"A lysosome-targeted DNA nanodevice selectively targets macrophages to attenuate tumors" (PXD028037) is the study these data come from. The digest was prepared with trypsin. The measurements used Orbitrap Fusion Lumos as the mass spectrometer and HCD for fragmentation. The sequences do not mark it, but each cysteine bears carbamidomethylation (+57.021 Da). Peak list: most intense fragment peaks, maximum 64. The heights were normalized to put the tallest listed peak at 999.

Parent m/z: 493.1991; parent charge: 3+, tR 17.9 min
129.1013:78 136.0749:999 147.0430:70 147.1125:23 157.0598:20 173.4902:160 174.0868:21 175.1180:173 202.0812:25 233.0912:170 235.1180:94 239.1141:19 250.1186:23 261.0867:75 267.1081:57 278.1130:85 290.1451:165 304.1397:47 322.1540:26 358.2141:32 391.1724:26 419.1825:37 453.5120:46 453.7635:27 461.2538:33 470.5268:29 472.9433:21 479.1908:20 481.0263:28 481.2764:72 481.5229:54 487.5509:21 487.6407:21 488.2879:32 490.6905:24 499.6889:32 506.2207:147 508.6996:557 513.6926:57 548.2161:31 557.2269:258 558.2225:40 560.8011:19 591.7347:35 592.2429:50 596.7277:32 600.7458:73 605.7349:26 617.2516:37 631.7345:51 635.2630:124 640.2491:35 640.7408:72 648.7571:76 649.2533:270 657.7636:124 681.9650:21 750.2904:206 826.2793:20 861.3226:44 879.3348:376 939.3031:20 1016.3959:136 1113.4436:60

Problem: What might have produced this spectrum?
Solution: YNSPHEDESEDR
Estimated confidence: high, 99%

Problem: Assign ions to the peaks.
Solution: 136.0749 -> Y immonium | 174.0868 -> internal NS-CO | 175.1180 -> y1 | 202.0812 -> internal NS | 235.1180 -> internal PH | 239.1141 -> internal HE-CO | 250.1186 -> a2 | 261.0867 -> b2-NH3 | 267.1081 -> internal HE | 278.1130 -> b2 | 290.1451 -> y2 | 304.1397 -> internal SPH-H2O | 322.1540 -> internal SPH | 479.1908 -> internal PHED | 499.6889 -> y8-H2O 2+ | 506.2207 -> y4 | 508.6996 -> y8 2+ | 548.2161 -> y9-H2O 2+ | 557.2269 -> y9 2+ | 591.7347 -> y10-H2O 2+ | 600.7458 -> y10 2+ | 617.2516 -> y5-H2O | 635.2630 -> y5 | 648.7571 -> y11-H2O 2+ | 649.2533 -> y11-NH3 2+ | 657.7636 -> y11 2+ | 750.2904 -> y6 | 861.3226 -> y7-H2O | 879.3348 -> y7 | 1016.3959 -> y8 | 1113.4436 -> y9

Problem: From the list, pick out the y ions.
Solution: y1, y2, y4, y5, y6, y7, y8, y9, y10 and y11.

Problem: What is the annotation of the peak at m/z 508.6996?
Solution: Assignment for m/z 508.6996: y8 2+, i.e. the last 8 residues (HEDESEDR), charge 2+.

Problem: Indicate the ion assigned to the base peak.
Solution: The ion at m/z 136.0749 is Y immonium, corresponding to the immonium ion of tyrosine.

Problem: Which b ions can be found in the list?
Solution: b2.